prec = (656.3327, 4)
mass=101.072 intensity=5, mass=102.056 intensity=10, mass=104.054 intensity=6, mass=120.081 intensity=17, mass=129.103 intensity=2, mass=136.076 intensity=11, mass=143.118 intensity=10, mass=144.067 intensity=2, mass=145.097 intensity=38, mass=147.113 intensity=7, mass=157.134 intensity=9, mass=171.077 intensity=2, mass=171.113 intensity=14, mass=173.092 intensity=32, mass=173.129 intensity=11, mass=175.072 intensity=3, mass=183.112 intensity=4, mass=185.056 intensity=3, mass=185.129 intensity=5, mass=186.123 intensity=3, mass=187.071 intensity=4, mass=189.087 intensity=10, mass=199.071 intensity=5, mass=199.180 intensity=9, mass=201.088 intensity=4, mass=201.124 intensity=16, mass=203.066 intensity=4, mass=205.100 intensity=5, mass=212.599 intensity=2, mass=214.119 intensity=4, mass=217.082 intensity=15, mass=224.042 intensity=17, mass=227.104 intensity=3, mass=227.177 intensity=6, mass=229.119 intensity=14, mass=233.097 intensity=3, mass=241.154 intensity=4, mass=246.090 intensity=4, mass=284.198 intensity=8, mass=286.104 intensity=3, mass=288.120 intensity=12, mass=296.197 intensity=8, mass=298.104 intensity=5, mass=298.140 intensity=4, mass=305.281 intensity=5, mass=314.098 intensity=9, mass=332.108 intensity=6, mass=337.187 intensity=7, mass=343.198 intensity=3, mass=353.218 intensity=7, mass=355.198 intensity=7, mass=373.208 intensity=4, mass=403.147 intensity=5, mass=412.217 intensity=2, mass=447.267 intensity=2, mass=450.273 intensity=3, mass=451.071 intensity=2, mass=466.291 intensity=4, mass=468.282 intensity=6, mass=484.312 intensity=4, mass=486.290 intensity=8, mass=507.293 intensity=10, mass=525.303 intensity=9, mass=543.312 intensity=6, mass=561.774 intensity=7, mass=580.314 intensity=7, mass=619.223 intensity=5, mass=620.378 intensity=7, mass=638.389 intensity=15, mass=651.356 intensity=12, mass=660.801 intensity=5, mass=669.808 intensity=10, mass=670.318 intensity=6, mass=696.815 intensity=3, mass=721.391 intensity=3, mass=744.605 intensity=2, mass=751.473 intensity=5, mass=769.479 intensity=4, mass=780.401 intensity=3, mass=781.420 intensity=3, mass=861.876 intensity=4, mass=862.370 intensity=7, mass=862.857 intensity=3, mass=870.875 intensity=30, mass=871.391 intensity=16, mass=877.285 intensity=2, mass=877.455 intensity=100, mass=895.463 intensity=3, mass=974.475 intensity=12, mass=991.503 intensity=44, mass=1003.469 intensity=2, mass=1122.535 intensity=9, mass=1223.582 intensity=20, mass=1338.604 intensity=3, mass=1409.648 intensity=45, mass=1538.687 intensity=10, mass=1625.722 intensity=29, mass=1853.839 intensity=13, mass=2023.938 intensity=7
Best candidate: TAISLLGLLDSEADTMNPEANYRK
P(correct): 99%
PTMs: none
Chemical formula: C112H184N30O40S
Error: +0.4 ppm
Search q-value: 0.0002
Species: Bacillus subtilis
Precursor neutral mass: 2621.302 Da
Residues the ladder does not order: T1-A2, I3-S4, G7-L8, N21-R23
Explained peaks: 102.056 (Imm-E), 104.054 (Imm-M), 129.103 (y1-H2O), 136.076 (Imm-Y), 143.118 (internal LG-CO), 145.097 (a2), 147.113 (y1), 157.134 (internal AI-CO), 171.113 (internal LG), 173.092 (b2), 173.129 (internal IS-CO), 175.072 (internal DS-CO), 183.112 (internal IS-H2O), 185.056 (internal DS-H2O), 185.129 (internal AI), 187.071 (internal AD), 189.087 (internal SE-CO), 199.071 (internal SE-H2O), 199.180 (internal LL-CO), 201.088 (internal EA), 201.124 (internal IS), 203.066 (internal DS), 205.100 (internal TM-CO), 217.082 (internal SE), 227.104 (internal PE), 227.177 (internal LL), 229.119 (internal LD), 233.097 (internal TM), 246.090 (internal MN), 284.198 (internal LLG), 288.120 (internal SEA), 298.140 (internal PEA), 314.098 (internal DSE-H2O), 332.108 (internal DSE), 355.198 (b4-H2O), 373.208 (b4), 403.147 (internal DSEA), 468.282 (b5-H2O), 486.290 (b5), 561.774 (y9++), 580.314 (y4), 638.389 (b7-H2O), 651.356 (y5), 660.801 (y11-H2O++), 669.808 (y11++), 696.815 (y12-NH3++), 751.473 (b8-H2O), 769.479 (b8), 780.401 (y6), 861.876 (y15-H2O++), 862.370 (y15-NH3++), 870.875 (y15++), 877.455 (y7), 974.475 (y8-NH3), 991.503 (y8), 1003.469 (y18-H2O++), 1122.535 (y9), 1223.582 (y10), 1338.604 (y11), 1409.648 (y12), 1538.687 (y13), 1625.722 (y14), 1853.839 (y16), 2023.938 (y18)

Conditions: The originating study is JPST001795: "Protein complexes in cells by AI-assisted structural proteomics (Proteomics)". The sample originates from Bacillus subtilis subsp. subtilis str. 168. Experimental condition: strain: 168. The protease used was trypsin. Data acquired on Q Exactive.